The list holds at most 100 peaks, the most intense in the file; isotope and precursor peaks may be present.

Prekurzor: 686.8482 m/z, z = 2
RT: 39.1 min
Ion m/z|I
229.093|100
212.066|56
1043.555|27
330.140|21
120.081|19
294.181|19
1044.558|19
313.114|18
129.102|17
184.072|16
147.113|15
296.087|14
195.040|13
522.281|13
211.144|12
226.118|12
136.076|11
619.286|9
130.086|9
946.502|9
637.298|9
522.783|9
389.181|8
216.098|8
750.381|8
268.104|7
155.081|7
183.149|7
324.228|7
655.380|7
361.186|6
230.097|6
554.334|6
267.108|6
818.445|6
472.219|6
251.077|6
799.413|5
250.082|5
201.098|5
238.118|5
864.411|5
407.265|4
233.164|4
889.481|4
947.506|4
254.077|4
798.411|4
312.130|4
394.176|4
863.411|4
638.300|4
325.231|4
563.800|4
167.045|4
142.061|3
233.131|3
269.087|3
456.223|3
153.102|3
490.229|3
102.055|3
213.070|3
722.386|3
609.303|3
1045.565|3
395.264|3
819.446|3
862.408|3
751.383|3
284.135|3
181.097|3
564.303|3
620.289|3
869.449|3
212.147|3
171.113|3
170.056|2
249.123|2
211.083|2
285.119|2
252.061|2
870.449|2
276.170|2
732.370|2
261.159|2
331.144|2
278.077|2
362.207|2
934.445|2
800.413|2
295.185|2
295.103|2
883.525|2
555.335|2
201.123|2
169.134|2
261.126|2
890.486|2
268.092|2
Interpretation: NNTPGAYTFIFK
Assignment confidence: 99%
Modified residues: none; Calculated mass: 1371.6823 Da; Mass error: -0.3 ppm; From protein: YrdC-like domain-containing protein (VSAL_I1156, B6EJA9); Precursor neutral mass: 1371.682 Da
Marked peaks:
120.08	immonium F
129.10	y1-H2O
130.09	y1-NH3
136.08	immonium Y
147.11	y1
155.08	internal PG
201.10	a2
211.08	b2-H2O
212.07	b2-NH3
213.07	b2-NH3 13C
216.10	internal NT
226.12	internal PGA
229.09	b2
230.10	b2 13C
233.16	internal FI-CO
249.12	internal TF
261.16	internal FI
276.17	y2-H2O
294.18	y2
295.19	y2 13C
312.13	b3-H2O
313.11	b3-NH3
330.14	b3
331.14	b3 13C
362.21	internal TFI
389.18	internal PGAY
407.27	y3
490.23	internal PGAYT
522.28	y9++
522.78	y9++ 13C
554.33	y4
555.34	y4 13C
563.80	y10-H2O++
564.30	y10-H2O++ 13C
637.30	internal PGAYTF
638.30	internal PGAYTF 13C
655.38	y5
818.45	y6
819.45	y6 13C
889.48	y7
890.49	y7 13C
946.50	y8
947.51	y8 13C
1043.56	y9
1044.56	y9 13C
1045.57	y9 13C2

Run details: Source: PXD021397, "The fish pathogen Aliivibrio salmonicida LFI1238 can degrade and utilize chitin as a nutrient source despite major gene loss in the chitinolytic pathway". Material from Aliivibrio salmonicida LFI1238 was analysed. The sample: strain: LFI1238; medium: minimal medium with 1% beta-chitin as sole carbon source; time: mid-exponential phase. Protease: trypsin. The fragmentation method was HCD, and the measurements were made on Q Exactive.